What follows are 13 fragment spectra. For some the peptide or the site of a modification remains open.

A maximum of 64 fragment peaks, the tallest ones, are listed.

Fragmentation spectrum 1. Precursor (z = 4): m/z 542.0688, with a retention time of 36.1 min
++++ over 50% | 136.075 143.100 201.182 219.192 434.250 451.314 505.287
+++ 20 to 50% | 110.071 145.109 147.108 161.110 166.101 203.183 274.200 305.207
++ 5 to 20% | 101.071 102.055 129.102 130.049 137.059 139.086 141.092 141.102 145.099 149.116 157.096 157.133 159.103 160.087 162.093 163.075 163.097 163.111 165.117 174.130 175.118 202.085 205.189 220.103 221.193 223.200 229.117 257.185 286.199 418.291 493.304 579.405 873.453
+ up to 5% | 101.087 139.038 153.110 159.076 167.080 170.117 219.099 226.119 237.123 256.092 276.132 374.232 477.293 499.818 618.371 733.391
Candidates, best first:
1. [iTRAQ8plex]-EAIDGTYIDK[iTRAQ8plex]K[iTRAQ8plex], firm
Modifications: an iTRAQ 8-plex tag on the N-terminus, an iTRAQ 8-plex tag on K10 and an iTRAQ 8-plex tag on K11
Precursor error: -2.2 ppm
Explained intensity: 29%
Fragment annotation: 136.08 = imm Y, 505.29 = b(2), 451.31 = y(1), 434.25 = b(1), 305.21 = cleaved tag, 102.06 = imm E, 873.45 = b(6)-H2O, 618.37 = b(3), 733.39 = b(4), 477.29 = a(2), 499.82 = y(3)++

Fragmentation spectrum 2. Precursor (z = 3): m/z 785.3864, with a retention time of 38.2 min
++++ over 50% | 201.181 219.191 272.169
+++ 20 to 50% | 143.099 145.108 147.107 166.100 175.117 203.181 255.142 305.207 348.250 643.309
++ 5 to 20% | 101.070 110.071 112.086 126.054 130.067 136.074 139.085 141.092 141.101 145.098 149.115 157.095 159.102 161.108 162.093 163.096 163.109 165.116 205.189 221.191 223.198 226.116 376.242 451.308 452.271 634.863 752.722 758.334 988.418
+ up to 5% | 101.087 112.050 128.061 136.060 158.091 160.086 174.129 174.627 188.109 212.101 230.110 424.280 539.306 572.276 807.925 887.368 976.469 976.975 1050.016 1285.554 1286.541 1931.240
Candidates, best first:
1. [iTRAQ8plex]-FSK[iTRAQ8plex]IS[Phospho]DTEDAGNEPR, firm
Modifications: an iTRAQ 8-plex tag on the N-terminus, an iTRAQ 8-plex tag on K3 and phosphorylation on S5
Precursor error: -1.6 ppm
Explained intensity: 33%
Fragment annotation: 272.17 = y(2), 643.31 = y(6), 175.12 = y(1), 305.21 = cleaved tag, 255.14 = y(2)-NH3, 452.27 = b(1), 988.42 = y(9), 752.72 = prec-H3PO4+++, 634.86 = b(6)-H3PO4++, 758.33 = y(7), 112.09 = imm R-NH3, 572.28 = y(5), 424.28 = a(1), 539.31 = b(2), 158.09 = y(1)-NH3, 887.37 = y(8), 1285.55 = y(12)-H3PO4

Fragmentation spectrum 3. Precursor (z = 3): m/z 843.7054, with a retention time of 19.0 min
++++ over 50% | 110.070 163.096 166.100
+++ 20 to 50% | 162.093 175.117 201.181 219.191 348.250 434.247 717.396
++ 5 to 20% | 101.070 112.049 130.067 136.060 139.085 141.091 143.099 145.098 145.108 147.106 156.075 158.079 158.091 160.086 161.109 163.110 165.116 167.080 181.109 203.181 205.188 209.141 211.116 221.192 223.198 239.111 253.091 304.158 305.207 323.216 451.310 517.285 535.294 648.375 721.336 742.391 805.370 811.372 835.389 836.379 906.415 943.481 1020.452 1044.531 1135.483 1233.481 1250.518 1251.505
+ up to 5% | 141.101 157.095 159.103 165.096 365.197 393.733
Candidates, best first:
1. [iTRAQ8plex]-ETLS[Phospho]PETHDDNANTSTQER, firm
Modifications: an iTRAQ 8-plex tag on the N-terminus and phosphorylation on S4
Precursor error: -1.1 ppm
Explained intensity: 34%
Species: Drosophila melanogaster
Fragment annotation: 110.07 = imm H, 434.25 = b(1), 175.12 = y(1), 717.40 = b(4)-H3PO4, 1250.52 = y(11), 835.39 = y(7), 535.29 = b(2), 1135.48 = y(10), 648.38 = b(3), 943.48 = b(6)-H3PO4, 1020.45 = y(9), 721.34 = y(6), 1044.53 = b(7)-H3PO4, 305.21 = cleaved tag, 1233.48 = y(11)-NH3, 101.07 = imm Q, 906.42 = y(8), 304.16 = y(2), 158.09 = y(1)-NH3, 517.29 = b(2)-H2O

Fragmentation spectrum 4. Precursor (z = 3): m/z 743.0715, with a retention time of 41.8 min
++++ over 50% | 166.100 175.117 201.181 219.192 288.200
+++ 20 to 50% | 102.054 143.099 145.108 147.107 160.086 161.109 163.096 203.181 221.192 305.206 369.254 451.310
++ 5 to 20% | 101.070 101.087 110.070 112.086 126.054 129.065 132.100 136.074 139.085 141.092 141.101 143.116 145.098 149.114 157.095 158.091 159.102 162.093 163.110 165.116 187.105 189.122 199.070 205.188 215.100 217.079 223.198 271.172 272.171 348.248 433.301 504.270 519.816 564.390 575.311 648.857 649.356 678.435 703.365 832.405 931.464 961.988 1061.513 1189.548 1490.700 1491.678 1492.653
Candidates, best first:
1. [iTRAQ8plex]-K[iTRAQ8plex]ATEEEVEQASELR, firm
Modifications: an iTRAQ 8-plex tag on the N-terminus and an iTRAQ 8-plex tag on K1
Precursor error: -1.2 ppm
Explained intensity: 28%
Species: Drosophila melanogaster
Fragment annotation: 175.12 = y(1), 288.20 = y(2), 305.21 = cleaved tag, 102.05 = imm E, 369.25 = b(1)++, 703.37 = y(6), 832.41 = y(7), 101.07 = imm Q, 1490.70 = y(13), 649.36 = b(6)++ 13C, 575.31 = y(5), 158.09 = y(1)-NH3, 931.46 = y(8), 648.86 = b(6)++, 112.09 = imm R-NH3, 961.99 = b(12)-NH3++, 519.82 = b(4)++, 1189.55 = y(10), 271.17 = y(2)-NH3, 504.27 = y(4)

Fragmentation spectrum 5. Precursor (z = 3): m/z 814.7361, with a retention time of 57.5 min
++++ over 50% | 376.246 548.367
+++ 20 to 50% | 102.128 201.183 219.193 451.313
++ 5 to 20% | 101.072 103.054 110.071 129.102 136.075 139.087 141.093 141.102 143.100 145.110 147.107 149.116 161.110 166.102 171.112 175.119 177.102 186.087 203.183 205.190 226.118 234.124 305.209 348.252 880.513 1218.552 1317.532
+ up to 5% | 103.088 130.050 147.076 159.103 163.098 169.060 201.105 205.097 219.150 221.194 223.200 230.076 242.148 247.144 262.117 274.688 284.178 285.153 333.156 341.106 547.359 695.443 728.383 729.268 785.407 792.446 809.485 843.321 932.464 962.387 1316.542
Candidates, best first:
1. [iTRAQ8plex]-APS[Phospho]GEGFGDGGFVANFPK[iTRAQ8plex], firm
Modifications: an iTRAQ 8-plex tag on the N-terminus, phosphorylation on S3 and an iTRAQ 8-plex tag on K18
Precursor error: -0.5 ppm
Explained intensity: 45%
Species: Drosophila melanogaster
Fragment annotation: 376.25 = b(1), 548.37 = y(2), 451.31 = y(1), 305.21 = cleaved tag, 880.51 = y(5), 348.25 = a(1), 1218.55 = b(11)-H3PO4, 333.16 = internal-ANF, 785.41 = b(6)-H3PO4, 262.12 = internal-GFG, 695.44 = y(3), 274.69 = y(2)++, 230.08 = internal-GDG, 728.38 = b(5)-H3PO4, 1316.54 = b(11), 285.15 = internal-VAN, 809.49 = y(4), 932.46 = b(7)-H3PO4, 792.45 = y(4)-NH3

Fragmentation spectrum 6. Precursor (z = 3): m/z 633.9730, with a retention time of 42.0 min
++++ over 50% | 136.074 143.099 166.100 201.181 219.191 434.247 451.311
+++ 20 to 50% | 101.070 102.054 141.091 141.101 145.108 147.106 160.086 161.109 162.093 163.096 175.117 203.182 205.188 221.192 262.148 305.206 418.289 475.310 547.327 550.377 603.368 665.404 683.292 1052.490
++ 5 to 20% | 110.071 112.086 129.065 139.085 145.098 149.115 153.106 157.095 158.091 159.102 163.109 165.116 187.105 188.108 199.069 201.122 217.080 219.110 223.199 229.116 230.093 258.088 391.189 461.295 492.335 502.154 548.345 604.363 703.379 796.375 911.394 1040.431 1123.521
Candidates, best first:
1. [iTRAQ8plex]-IGQPC[Carbamidomethyl]EDIYEESR, firm
Modifications: an iTRAQ 8-plex tag on the N-terminus and carbamidomethylation on C5
Precursor error: -0.8 ppm
Explained intensity: 24%
Species: Drosophila melanogaster
Fragment annotation: 136.07 = imm Y, 418.29 = b(1), 175.12 = y(1), 102.05 = imm E, 603.37 = b(3), 262.15 = y(2), 475.31 = b(2), 683.29 = y(5), 101.07 = imm Q, 1040.43 = y(8), 911.39 = y(7), 158.09 = y(1)-NH3, 112.09 = imm R-NH3, 796.38 = y(6), 391.19 = y(3)

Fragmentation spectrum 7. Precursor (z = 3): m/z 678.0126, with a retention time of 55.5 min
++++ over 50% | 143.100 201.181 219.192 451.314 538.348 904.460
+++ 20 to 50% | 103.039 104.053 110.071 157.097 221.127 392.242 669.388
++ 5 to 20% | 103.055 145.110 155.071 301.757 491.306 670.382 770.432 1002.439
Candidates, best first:
1. [iTRAQ8plex]-SVS[Phospho]QTDIFTMSK[iTRAQ8plex], fair
2. [iTRAQ8plex]-SVSQT[Phospho]DIFTMSK[iTRAQ8plex], speculative
Fragment annotation under the best match: 538.35 = y(2), 904.46 = b(6)-H3PO4, 451.31 = y(1), 104.05 = imm M, 392.24 = b(1), 669.39 = y(3), 770.43 = y(4), 1002.44 = b(6), 491.31 = b(2)

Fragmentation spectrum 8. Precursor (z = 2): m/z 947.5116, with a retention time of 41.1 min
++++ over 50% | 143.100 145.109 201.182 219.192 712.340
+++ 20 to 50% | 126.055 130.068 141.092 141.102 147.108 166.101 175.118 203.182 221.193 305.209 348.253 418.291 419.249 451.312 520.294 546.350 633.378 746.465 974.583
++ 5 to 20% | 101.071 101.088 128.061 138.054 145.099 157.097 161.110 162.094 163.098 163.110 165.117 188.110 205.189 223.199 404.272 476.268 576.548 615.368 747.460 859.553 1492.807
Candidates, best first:
1. [iTRAQ8plex]-NTLLLDQSSS[Phospho]K[iTRAQ8plex], tentative
2. [iTRAQ8plex]-NTLLLDQS[Phospho]SSK[iTRAQ8plex], speculative
3. [iTRAQ8plex]-NTLLLDQSS[Phospho]SK[iTRAQ8plex], speculative
Species: Drosophila melanogaster
Fragment annotation under the best match: 305.21 = cleaved tag, 633.38 = b(3), 419.25 = b(1), 746.47 = b(4), 520.29 = b(2), 974.58 = b(6), 451.31 = y(1), 615.37 = b(3)-H2O, 859.55 = b(5), 101.07 = imm Q

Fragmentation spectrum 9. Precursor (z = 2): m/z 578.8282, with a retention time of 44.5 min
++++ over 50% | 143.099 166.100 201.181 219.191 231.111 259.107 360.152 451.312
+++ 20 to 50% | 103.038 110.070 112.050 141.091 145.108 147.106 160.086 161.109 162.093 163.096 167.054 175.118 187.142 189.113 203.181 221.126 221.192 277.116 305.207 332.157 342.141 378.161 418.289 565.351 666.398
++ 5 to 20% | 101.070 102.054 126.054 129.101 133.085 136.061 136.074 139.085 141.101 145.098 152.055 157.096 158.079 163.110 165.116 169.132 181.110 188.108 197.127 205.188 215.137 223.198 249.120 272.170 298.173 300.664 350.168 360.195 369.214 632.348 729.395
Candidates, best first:
1. [Acetyl]-SFTLTNK[iTRAQ8plex], firm
Modifications: acetylation on the N-terminus and an iTRAQ 8-plex tag on K7
Precursor error: -2.1 ppm
Explained intensity: 22%
Fragment annotation: 360.15 = b(3)-H2O, 451.31 = y(1), 259.11 = b(2)-H2O, 666.40 = y(3), 305.21 = cleaved tag, 565.35 = y(2), 277.12 = b(2), 378.16 = b(3), 350.17 = a(3), 102.05 = a(1), 249.12 = a(2)

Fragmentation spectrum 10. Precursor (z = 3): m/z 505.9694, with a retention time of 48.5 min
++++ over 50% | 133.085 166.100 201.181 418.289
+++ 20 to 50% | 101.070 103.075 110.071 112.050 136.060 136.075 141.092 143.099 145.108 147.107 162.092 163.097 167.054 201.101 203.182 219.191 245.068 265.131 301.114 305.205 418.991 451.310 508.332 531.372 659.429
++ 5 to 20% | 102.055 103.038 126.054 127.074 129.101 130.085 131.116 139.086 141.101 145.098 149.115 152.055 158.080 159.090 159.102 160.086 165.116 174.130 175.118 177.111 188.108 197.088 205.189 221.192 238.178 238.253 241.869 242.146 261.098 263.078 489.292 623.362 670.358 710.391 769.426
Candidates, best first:
1. [iTRAQ8plex]-IIQFSDGK[iTRAQ8plex], firm
Modifications: an iTRAQ 8-plex tag on the N-terminus and an iTRAQ 8-plex tag on K8
Precursor error: -3.6 ppm
Explained intensity: 23%
Species: Drosophila melanogaster
Fragment annotation: 418.29 = b(1), 451.31 = y(1), 531.37 = b(2), 101.07 = imm Q, 305.21 = cleaved tag, 659.43 = b(3), 508.33 = y(2), 710.39 = y(4), 623.36 = y(3)

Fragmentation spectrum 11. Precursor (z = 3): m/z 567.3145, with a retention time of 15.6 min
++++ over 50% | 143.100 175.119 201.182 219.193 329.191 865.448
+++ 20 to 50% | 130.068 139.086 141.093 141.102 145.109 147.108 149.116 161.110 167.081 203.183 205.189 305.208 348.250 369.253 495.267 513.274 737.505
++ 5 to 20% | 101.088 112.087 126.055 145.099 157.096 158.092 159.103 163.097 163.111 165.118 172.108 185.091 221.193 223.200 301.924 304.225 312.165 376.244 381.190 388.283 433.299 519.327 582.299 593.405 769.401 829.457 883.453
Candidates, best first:
1. [iTRAQ8plex]-K[iTRAQ8plex]PSVS[Phospho]PSPGR, fair
2. [iTRAQ8plex]-K[iTRAQ8plex]PSVSPS[Phospho]PGR, speculative
Species: Drosophila melanogaster
Fragment annotation under the best match: 865.45 = y(9)-H3PO4, 329.19 = y(3), 175.12 = y(1), 305.21 = cleaved tag, 369.25 = b(1)++, 495.27 = y(5)-H2O, 513.27 = y(5), 737.51 = b(1), 158.09 = y(1)-NH3, 312.17 = y(3)-NH3, 582.30 = y(6)-H3PO4, 112.09 = imm R-NH3

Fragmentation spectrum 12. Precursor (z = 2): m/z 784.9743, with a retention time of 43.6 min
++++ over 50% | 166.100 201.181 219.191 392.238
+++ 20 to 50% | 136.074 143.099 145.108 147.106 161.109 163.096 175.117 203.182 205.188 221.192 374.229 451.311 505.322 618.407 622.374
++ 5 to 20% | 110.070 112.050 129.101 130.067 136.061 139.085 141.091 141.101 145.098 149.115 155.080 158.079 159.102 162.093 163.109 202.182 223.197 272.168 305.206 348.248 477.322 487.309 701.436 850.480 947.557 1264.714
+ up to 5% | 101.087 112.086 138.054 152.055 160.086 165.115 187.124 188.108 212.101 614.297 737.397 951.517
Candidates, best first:
1. [iTRAQ8plex]-SIITLDGNK[iTRAQ8plex], firm
Modifications: an iTRAQ 8-plex tag on the N-terminus and an iTRAQ 8-plex tag on K9
Precursor error: -3.5 ppm
Explained intensity: 23%
Species: Drosophila melanogaster
Fragment annotation: 392.24 = b(1), 505.32 = b(2), 622.37 = y(3), 451.31 = y(1), 618.41 = b(3), 305.21 = cleaved tag, 487.31 = b(2)-H2O, 701.44 = b(4)-H2O, 947.56 = b(6), 477.32 = a(2), 850.48 = y(5), 737.40 = y(4)

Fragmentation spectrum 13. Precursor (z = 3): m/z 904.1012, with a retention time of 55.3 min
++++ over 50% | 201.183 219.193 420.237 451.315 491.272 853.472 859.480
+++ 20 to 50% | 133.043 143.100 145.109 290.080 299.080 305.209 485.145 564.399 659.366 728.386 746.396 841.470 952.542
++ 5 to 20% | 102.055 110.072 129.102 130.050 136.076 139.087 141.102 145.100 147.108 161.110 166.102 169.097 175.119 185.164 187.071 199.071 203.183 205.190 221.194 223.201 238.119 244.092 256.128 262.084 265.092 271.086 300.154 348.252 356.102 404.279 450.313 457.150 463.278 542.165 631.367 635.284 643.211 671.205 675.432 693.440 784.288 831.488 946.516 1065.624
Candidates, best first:
1. [iTRAQ8plex]-DAPASLSS[Phospho]C[Carbamidomethyl]GEGELVC[Carbamidomethyl]EIK[iTRAQ8plex], good
2. [iTRAQ8plex]-DAPASLS[Phospho]SC[Carbamidomethyl]GEGELVC[Carbamidomethyl]EIK[iTRAQ8plex], speculative
Modifications: an iTRAQ 8-plex tag on the N-terminus, phosphorylation on S8, carbamidomethylation on C9, carbamidomethylation on C16 and an iTRAQ 8-plex tag on K19
Precursor error: -1.3 ppm
Explained intensity: 59%
Fragment annotation under the best match: 451.32 = y(1), 420.24 = b(1), 859.48 = b(6), 491.27 = b(2), 853.47 = y(4), 564.40 = y(2), 659.37 = b(4), 746.40 = b(5), 841.47 = b(6)-H2O, 133.04 = imm C(cam), 290.08 = internal-C[Carbamidomethyl]E, 952.54 = y(5), 305.21 = cleaved tag, 728.39 = b(5)-H2O, 187.07 = internal-GE, 693.44 = y(3), 831.49 = a(6), 141.10 = internal-AP-CO, 300.15 = internal-GEL, 262.08 = internal-C[Carbamidomethyl]E-CO, 102.06 = imm E, 463.28 = a(2), 946.52 = b(7), 1065.62 = y(6), 238.12 = internal-PAS-H2O, 244.09 = internal-GEG, 256.13 = internal-PAS, 675.43 = y(3)-H2O, 631.37 = a(4), 169.10 = internal-AP

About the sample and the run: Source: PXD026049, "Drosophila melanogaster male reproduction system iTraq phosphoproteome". The sample comes from Drosophila melanogaster. The sample: material: male reproductive system (testis, accessory gland, ejaculatory duct, ejaculatory bulb); extract: TiO2 phosphopeptide enrichment; mixed conditions: Wolbachia wMel-infected and uninfected males, 3 replicates each. Peptides were generated by digestion with trypsin. MS instrument: Q Exactive HF | fragmentation: HCD.